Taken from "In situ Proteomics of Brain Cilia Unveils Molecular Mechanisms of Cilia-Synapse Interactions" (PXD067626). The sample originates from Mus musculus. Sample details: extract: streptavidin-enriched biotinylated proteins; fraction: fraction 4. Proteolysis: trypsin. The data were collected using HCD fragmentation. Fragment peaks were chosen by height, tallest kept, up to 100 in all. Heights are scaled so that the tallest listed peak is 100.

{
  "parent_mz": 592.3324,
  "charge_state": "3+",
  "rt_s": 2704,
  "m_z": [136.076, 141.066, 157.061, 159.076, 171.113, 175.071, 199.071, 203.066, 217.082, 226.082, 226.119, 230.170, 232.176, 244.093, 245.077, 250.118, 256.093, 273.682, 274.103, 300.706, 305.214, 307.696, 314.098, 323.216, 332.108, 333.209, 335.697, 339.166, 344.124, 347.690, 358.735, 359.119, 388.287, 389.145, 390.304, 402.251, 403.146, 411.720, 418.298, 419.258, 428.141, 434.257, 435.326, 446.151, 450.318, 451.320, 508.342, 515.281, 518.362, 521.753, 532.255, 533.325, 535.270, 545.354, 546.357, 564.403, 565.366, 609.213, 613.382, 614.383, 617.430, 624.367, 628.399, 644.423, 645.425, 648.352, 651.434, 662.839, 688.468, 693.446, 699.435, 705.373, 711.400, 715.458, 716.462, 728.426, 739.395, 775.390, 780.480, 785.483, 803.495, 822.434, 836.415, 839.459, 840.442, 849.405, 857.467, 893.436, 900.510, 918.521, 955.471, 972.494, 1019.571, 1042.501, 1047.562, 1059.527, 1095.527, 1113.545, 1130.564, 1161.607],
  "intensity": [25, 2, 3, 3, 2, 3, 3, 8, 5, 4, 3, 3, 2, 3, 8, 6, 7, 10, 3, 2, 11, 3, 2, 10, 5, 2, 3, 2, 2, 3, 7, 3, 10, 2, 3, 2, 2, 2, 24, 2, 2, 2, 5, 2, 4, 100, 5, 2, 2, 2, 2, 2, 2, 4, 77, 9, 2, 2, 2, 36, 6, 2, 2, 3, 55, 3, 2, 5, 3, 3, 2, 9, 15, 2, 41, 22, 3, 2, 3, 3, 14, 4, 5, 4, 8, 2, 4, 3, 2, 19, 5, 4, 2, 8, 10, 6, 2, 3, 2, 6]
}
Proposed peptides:
- (tmtpro)-LQVASDENYK(tmtpro): 0.99
Elemental formula: C66[13C]14H129N15[15N]4O25
Calculated mass: 1773.9758 Da
Mass error: -0.2 ppm
Share of listed intensity explained: 77%
Taxon: Mus musculus
Order not shown by the fragments: none
What each peak is: 136.076 is Y immonium, 141.066 is internal-AS-H2O, 159.076 is internal-AS, 171.113 is internal-VA, 175.071 is internal-SD-CO, 203.066 is internal-SD, 217.082 is internal-DE-CO, 226.082 is internal-EN-H2O, 244.093 is internal-EN, 245.077 is internal-DE, 256.093 is internal-ASD-H2O, 274.103 is internal-ASD, 305.214 is cleaved tag, 307.696 is y2++, 314.098 is internal-SDE-H2O, 332.108 is internal-SDE, 359.119 is internal-DEN, 390.304 is a1+, 403.146 is internal-ASDE, 418.298 is b1+, 446.151 is internal-SDEN, 451.320 is y1+, 518.362 is a2+, 521.753 is y6-NH3++, 546.357 is b2+, 614.383 is y2+, 617.430 is a3+, 628.399 is b3-NH3+, 645.425 is b3+, 688.468 is a4+, 699.435 is b4-NH3+, 711.400 is y3-NH3+, 716.462 is b4+, 728.426 is y3+, 785.483 is b5-H2O+, 803.495 is b5+, 839.459 is y4-H2O+, 840.442 is y4-NH3+, 857.467 is y4+, 900.510 is b6-H2O+, 918.521 is b6+, 955.471 is y5-NH3+, 972.494 is y5+, 1019.571 is a7+, 1042.501 is y6-NH3+, 1047.562 is b7+, 1059.527 is y6+, 1113.545 is y7-NH3+, 1130.564 is y7+, 1161.607 is b8+
Likely also present: (tmtpro)-EVDGMGTSEIK(tmtpro) [z=3] - 533.325 is b2+, 564.403 is y2+, 648.352 is b3+, 693.446 is y3+, 705.373 is b4+, 780.480 is y4+, 836.415 is b5+, 893.436 is b6+